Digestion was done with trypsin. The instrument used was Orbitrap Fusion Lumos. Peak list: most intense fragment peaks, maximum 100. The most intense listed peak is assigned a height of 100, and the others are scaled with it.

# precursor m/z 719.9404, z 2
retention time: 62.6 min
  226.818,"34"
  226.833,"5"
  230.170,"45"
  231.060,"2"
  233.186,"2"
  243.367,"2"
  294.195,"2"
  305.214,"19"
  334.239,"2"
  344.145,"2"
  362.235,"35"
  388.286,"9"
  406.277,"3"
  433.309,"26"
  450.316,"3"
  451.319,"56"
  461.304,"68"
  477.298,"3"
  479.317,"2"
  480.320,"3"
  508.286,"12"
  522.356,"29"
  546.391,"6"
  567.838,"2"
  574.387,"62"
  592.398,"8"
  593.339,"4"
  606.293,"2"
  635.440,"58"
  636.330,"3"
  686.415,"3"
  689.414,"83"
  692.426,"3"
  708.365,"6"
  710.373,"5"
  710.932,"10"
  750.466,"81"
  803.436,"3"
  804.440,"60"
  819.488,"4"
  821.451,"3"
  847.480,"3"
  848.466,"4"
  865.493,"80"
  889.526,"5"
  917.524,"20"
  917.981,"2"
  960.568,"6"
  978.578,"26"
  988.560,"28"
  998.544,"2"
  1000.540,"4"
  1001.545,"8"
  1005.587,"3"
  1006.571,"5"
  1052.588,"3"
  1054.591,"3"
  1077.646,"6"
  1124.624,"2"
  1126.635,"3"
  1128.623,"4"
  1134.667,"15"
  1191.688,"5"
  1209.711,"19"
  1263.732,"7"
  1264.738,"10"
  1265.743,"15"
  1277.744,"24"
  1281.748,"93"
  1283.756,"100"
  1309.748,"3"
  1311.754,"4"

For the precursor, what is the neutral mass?
1437.866 Da, obtained as 2 × (m/z − 1.00728).

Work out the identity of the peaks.
b4 = 689.41, y4 = 750.47, y5 = 865.49, b2 = 461.30, b3 = 574.39, b5 = 804.44, y3 = 635.44, y1 = 451.32, b1 = 362.24, y2 = 522.36, b7 = 988.56, a2 = 433.31, y6 = 978.58, b6 = 917.52, cleaved tag = 305.21, precursor-H2O++ = 710.93, a3 = 546.39, y7 = 1077.65, y6-H2O = 960.57, a6 = 889.53, y5-NH3 = 848.47, y5-H2O = 847.48, internal LN[Deamidated]D = 344.15, a1 = 334.24, internal N[Deamidated]D = 231.06

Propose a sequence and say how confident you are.
[TMTpro]-GVLN[Deamidated]DLAK[TMTpro] (0.98)